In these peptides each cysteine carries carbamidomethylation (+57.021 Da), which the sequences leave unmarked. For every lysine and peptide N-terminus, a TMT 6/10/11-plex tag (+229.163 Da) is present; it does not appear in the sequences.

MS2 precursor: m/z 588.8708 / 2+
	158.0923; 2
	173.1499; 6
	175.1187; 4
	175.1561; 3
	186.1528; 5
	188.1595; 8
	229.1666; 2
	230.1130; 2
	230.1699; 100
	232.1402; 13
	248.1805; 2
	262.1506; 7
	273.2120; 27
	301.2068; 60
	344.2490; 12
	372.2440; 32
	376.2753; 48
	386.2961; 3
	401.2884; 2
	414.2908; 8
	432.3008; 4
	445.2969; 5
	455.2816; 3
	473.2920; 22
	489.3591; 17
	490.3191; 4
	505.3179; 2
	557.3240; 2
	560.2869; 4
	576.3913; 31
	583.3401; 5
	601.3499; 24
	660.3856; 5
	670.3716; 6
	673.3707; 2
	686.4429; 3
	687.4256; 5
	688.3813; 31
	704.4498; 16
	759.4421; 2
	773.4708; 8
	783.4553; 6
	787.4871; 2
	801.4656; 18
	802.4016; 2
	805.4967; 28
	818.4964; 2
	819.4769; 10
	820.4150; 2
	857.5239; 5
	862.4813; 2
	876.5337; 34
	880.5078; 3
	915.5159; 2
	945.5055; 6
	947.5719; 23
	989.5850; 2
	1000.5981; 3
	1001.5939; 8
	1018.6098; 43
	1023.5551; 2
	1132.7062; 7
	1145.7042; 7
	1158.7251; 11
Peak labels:
- internal-TQ, 230.1130
- intact tag, 230.1699
- a1+, 273.2120
- b1+, 301.2068
- a2+, 344.2490
- b2+, 372.2440
- y1+, 376.2753
- a3+, 445.2969
- b3-H2O+, 455.2816
- b3+, 473.2920
- y2+, 489.3591
- y3+, 576.3913
- b4-H2O+, 583.3401
- b4+, 601.3499
- a5+, 660.3856
- b5-H2O+, 670.3716
- y4-H2O+, 686.4429
- y4-NH3+, 687.4256
- b5+, 688.3813
- y4+, 704.4498
- a6+, 773.4708
- b6-H2O+, 783.4553
- y5-H2O+, 787.4871
- b6+, 801.4656
- y5+, 805.4967
- y6+, 876.5337
ID: AATQSLK (confidence 99%)
Calculated monoisotopic mass: 1175.7280 Da; Intensity explained: 71%; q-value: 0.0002; Order not fixed by the main ion series: none

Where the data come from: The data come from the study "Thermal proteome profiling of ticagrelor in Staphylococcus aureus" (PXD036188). The biological material was derived from Staphylococcus aureus. Conditions of this sample: tmt mix: ticagrelor doses and temperatures (2D thermal proteome profiling). Digestion protease: trypsin. Instrument | Q Exactive.